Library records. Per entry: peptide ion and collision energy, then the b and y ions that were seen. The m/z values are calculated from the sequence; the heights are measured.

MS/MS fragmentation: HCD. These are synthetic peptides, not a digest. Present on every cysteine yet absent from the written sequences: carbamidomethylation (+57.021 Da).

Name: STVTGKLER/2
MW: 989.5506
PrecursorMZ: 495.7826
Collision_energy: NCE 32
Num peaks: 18
175.12 12 y1
189.09 24 b2
273.17 1 y4++
288.16 2 b3
301.68 4 y5++
304.16 3 y2
352.21 23 y6++
389.20 4 b4
401.74 23 y7++
417.25 10 y3
452.27 9 y8++
545.34 8 y4
602.36 50 y5
687.40 2 b7
703.41 100 y6
802.48 43 y7
816.45 1 b8
903.53 1 y8

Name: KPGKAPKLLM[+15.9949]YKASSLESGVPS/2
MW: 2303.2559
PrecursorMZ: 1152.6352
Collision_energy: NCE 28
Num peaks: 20
203.10 4 y2
226.15 1 b2
283.18 1 b3
411.27 2 b4
482.31 4 b5
707.46 1 b7
721.93 1 b13++
820.54 2 b8
865.51 2 b16++
930.03 8 b17++
933.62 2 b9
973.54 6 b18++
1002.05 11 b19++
1011.55 1 y19++
1040.06 4 y20++
1051.59 100 b20++
1088.59 2 y21++
1100.11 3 b21++
1442.86 1 b13
1484.73 1 y14

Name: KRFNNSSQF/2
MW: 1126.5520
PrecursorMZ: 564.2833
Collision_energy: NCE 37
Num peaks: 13
166.09 100 y1
285.20 10 b2
294.14 17 y2
374.20 27 b6++
417.71 25 b7++
432.27 8 b3
481.74 16 b8++
546.31 34 b4
660.36 72 b5
747.39 51 b6
834.42 74 b7
962.48 41 b8
999.46 8 y8

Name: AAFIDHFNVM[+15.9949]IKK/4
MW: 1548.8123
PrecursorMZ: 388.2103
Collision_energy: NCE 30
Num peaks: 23
143.08 90 b2
147.11 79 y1
268.17 3 y4++
275.21 67 y2
290.15 3 b3
317.70 8 y5++
344.86 4 y8+++
374.72 4 y6++
383.20 9 y9+++
388.29 51 y3
420.90 14 y10+++
448.26 4 y7++
469.92 9 y11+++
516.79 93 y8++
535.33 41 y4
574.30 100 y9++
630.84 67 y10++
634.40 18 y5
704.38 18 y11++
748.44 42 y6
895.51 58 y7
1032.57 4 y8
1147.59 3 y9

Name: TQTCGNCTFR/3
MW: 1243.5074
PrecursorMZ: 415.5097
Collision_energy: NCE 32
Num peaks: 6
175.12 38 y1
230.11 100 b2
322.19 61 y2
331.16 24 b3
423.24 30 y3
583.27 15 y4

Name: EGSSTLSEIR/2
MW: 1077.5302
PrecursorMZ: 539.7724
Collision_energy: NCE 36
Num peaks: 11
175.12 34 y1
187.07 9 b2
274.10 3 b3
288.20 51 y2
417.25 14 y3
504.28 100 y4
617.36 72 y5
718.41 53 y6
805.44 27 y7
892.47 16 y8
949.49 10 y9

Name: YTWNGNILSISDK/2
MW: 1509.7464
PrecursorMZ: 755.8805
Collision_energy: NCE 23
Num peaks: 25
147.11 6 y1
262.14 8 y2
265.12 38 b2
349.17 46 y3
451.20 6 b3
462.26 13 y4
549.29 41 y5
565.24 14 b4
622.26 3 b5
623.82 100 y11++
662.37 35 y6
674.35 21 y12++
736.30 2 b6
775.46 13 y7
849.39 7 b7
889.50 11 y8
946.52 46 y9
962.47 6 b8
1049.51 2 b9
1060.56 57 y10
1162.59 4 b10
1246.64 47 y11
1249.62 2 b11
1347.69 6 y12
1364.65 2 b12

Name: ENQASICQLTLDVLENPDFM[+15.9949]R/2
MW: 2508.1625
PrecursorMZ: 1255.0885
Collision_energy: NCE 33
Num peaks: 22
175.12 29 y1
244.09 16 b2
322.15 15 y2
372.15 44 b3
443.19 31 b4
469.22 45 y3
530.22 19 b5
584.25 4 y4
626.29 6 y10++
643.30 7 b6
681.30 100 y5
795.35 68 y6
924.39 40 y7
1037.47 55 y8
1044.48 12 b9
1136.54 32 y9
1251.57 47 y10
1364.65 29 y11
1465.70 58 y12
1578.78 16 y13
1706.84 6 y14
1866.87 19 y15

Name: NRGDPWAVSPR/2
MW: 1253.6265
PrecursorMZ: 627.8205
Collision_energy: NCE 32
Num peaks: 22
175.12 6 y1
271.15 6 b2
272.17 6 y2
328.17 1 b3
359.20 6 y3
363.67 1 b6++
399.19 3 b7++
406.72 3 y7++
443.20 94 b4
448.72 1 b8++
458.27 2 y4
529.31 4 y5
540.25 1 b5
570.80 2 y10++
715.39 2 y6
726.33 2 b6
797.37 7 b7
812.44 100 y7
896.44 7 b8
927.47 1 y8
983.47 7 b9
984.49 11 y9

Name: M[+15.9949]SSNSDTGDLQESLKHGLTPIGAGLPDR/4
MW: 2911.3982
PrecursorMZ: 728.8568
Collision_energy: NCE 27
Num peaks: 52
175.12 13 y1
194.10 3 y3++
235.07 42 b2
250.65 1 y4++
290.15 1 y2
314.67 2 y6++
322.11 6 b3
343.19 1 y7++
387.20 35 y3
399.73 1 y8++
436.15 6 b4
448.25 96 y9++
498.78 16 y10++
500.28 6 y4
523.18 5 b5
557.30 36 y5
628.34 16 y6
630.35 2 y18+++
638.21 5 b6
639.63 2 b18+++
652.36 3 y13++
668.04 2 y19+++
673.31 6 b19+++
685.36 100 y7
705.66 3 b20+++
739.26 2 b7
743.35 6 b21+++
759.07 5 y22+++
762.36 2 b22+++
772.95 1 y15++
786.04 2 b23+++
797.42 5 y23+++
798.45 14 y8
805.05 1 b24+++
816.47 7 y16++
826.43 9 y24+++
864.44 7 y25+++
880.99 10 y17++
893.45 14 y26+++
895.50 34 y9
911.30 11 b9
922.46 6 y27+++
945.02 5 y18++
958.94 4 b18++
996.55 4 y10
1009.46 10 b19++
1024.39 1 b10
1087.58 2 y21++
1138.11 1 y22++
1166.65 1 y12
1239.14 1 y24++
1303.71 1 y13

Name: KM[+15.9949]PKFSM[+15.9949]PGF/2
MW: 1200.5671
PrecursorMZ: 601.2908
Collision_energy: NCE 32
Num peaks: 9
166.09 6 y1
223.11 5 y2
276.14 22 b2
320.16 100 y3
467.20 4 y4
518.75 4 b9++
882.42 20 b7
926.44 47 y8
1073.48 5 y9

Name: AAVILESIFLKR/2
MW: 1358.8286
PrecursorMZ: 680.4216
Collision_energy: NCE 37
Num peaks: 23
143.08 23 b2
175.12 30 y1
242.15 100 b3
303.21 7 y2
355.23 20 b4
382.24 2 y6++
416.30 7 y3
446.77 2 y7++
468.32 2 b5
503.31 6 y8++
559.85 3 y9++
563.37 17 y4
597.36 1 b6
609.38 1 y10++
644.90 1 y11++
676.45 10 y5
684.39 1 b7
763.48 44 y6
892.53 62 y7
1005.61 72 y8
1118.69 30 y9
1217.76 4 y10
1288.80 1 y11

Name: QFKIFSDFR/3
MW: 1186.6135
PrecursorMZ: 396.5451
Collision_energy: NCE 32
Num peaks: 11
175.12 31 y1
262.63 1 y4++
276.13 1 b2
322.19 100 y2
404.23 4 b3
437.21 29 y3
456.75 1 y7++
524.25 64 y4
671.31 28 y5
751.41 1 b6
784.40 11 y6